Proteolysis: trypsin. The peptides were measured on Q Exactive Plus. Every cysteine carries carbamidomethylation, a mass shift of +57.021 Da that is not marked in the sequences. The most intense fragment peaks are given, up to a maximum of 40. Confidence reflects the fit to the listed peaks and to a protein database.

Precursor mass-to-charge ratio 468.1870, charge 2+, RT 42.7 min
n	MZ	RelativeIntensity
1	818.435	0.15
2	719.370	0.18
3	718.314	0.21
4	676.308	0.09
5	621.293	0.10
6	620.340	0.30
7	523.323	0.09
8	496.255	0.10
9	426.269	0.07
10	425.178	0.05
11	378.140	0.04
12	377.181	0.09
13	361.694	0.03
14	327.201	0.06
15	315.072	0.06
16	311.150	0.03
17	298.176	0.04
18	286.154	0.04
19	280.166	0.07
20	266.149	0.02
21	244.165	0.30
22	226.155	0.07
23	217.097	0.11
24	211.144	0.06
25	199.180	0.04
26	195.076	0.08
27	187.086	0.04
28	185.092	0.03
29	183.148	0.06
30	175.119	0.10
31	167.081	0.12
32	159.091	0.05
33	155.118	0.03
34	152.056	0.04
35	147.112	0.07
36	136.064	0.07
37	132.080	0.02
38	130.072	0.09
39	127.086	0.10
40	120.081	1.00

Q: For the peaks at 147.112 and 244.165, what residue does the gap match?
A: Taking the difference yields 97.053, in agreement with proline (P), residue mass 97.053.

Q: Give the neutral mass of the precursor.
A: Subtract 1.00728 from the m/z and multiply the result by 2: 934.359 Da.

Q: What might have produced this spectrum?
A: FS[+79.9663]PVT[+79.9663]PK (0.99)

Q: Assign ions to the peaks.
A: 120.081: imm F; 244.165: y2; 217.097: b2-H3PO4; 621.293: y5; 523.323: y5-H3PO4; 226.155: y2-H2O; 426.269: y4-H3PO4; 147.112: y1; 315.072: b2; 327.201: y3-H3PO4; 425.178: y3; 378.140: int PVT[+79.9663]; 311.150: y5²⁺